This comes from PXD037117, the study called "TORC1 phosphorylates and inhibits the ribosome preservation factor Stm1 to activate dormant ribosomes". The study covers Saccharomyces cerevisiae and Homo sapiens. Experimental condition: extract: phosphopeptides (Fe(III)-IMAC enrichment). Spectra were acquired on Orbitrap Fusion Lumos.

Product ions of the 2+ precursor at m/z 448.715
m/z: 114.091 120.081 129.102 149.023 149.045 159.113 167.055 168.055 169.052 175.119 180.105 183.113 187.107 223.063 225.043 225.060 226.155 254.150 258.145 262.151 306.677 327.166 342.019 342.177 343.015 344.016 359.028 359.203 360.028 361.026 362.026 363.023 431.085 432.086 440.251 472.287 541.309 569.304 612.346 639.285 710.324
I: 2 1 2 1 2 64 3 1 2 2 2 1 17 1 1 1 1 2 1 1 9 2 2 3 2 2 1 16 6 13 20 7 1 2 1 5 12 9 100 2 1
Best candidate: SVAS(+79.97)LPSR
Confidence in the match: 99%
Could also be: n/a
PTMs: phosphorylation on S4; Backbone bonds with an ion: 6 of 7; Residues whose order the peaks leave open: S1-V2
Marked peaks:
- y(1), 175.119
- y(2), 262.151
- y(3), 359.203
- y(4), 472.287
- y(5), 639.285
- y(6), 710.324
- b(2), 187.107
- b(3), 258.145
- y(3)-NH3, 342.177
- y(5)-H3PO4, 541.309
- y(6)-H3PO4, 612.346
- y(6)-H3PO4++, 306.677
- b(4)-H3PO4, 327.166
- b(5)-H3PO4, 440.251
- a(2), 159.113